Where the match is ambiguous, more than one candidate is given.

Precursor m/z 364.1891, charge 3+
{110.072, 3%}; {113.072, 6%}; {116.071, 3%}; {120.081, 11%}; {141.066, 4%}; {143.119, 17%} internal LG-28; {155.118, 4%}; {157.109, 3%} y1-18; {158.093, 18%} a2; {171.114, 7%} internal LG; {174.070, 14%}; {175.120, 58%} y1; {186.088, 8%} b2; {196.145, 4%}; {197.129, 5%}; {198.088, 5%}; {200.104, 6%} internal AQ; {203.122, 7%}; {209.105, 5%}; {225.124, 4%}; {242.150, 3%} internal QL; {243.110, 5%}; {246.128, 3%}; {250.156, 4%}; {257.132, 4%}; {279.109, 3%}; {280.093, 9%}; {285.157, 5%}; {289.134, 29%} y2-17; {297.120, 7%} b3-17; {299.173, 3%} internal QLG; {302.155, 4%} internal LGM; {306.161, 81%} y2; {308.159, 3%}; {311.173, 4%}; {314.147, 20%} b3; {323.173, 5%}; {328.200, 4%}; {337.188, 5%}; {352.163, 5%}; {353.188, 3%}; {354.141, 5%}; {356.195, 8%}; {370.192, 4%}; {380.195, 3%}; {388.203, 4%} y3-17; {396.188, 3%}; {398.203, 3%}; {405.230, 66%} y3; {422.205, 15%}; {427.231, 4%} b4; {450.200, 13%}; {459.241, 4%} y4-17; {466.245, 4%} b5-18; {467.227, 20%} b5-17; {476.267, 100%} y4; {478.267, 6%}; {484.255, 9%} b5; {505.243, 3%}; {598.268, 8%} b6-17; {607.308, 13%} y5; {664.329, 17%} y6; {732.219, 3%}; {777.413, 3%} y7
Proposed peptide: NAQLGMAVMR
Estimated probability: 0.99
Other possibilities: none close
PTMs: none; Molecular formula: C44H79N15O13S2; Theoretical neutral mass: 1089.5423 Da; Mass error: +2.9 ppm; Bond coverage: 8 of 9; Taxon: Homo sapiens

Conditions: Source species: Homo sapiens. Fragmentation technique: HCD.